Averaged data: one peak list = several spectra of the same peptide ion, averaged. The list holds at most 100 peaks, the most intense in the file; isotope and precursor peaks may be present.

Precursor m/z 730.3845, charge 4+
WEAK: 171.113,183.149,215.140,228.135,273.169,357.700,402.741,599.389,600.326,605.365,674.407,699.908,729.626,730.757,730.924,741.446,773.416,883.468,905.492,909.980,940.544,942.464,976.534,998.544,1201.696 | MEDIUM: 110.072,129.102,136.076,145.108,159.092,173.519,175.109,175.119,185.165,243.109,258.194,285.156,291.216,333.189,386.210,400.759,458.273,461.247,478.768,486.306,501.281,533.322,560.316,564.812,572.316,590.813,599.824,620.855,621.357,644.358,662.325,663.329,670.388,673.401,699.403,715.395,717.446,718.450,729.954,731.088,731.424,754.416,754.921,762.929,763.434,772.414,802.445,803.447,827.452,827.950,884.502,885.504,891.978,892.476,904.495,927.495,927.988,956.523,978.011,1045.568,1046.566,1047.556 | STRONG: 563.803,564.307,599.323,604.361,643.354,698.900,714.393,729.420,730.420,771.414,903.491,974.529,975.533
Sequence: (+144.10)-QLFALSC(+57.02)TAEEQGVLPDDLSGVIRR
Conf.: 99%
Modified residues: an iTRAQ 4-plex tag on the N-terminus and carbamidomethylation on C7
Monoisotopic mass: 2917.5089 Da
Stretches of unproven order: L2-F3, S6-C7, P16-D17, L19-R24
Fragment assignments:
* 145.108 = cleaved tag
* 175.119 = y1
* 273.169 = b1
* 285.156 = int QGV
* 400.759 = y7²⁺
* 458.273 = y8²⁺
* 533.322 = b3
* 564.307 = y10²⁺
* 564.812 = y10²⁺ M+1
* 604.361 = b4
* 605.365 = b4 M+1
* 620.855 = y11²⁺
* 621.357 = y11²⁺ M+1
* 670.388 = y12²⁺
* 698.900 = y13²⁺
* 699.403 = y13²⁺ M+1
* 699.908 = y13²⁺ M+2
* 717.446 = b5
* 718.450 = b5 M+1
* 754.416 = y14-NH3²⁺
* 754.921 = y14-NH3²⁺ M+1
* 762.929 = y14²⁺
* 763.434 = y14²⁺ M+1
* 827.452 = y15²⁺
* 827.950 = y15²⁺ M+1
* 891.978 = y16²⁺
* 892.476 = y16²⁺ M+1
* 927.495 = y17²⁺
* 927.988 = y17²⁺ M+1
* 978.011 = y18²⁺

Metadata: Species sampled: Plasmodium falciparum. Fragmentation mode: HCD.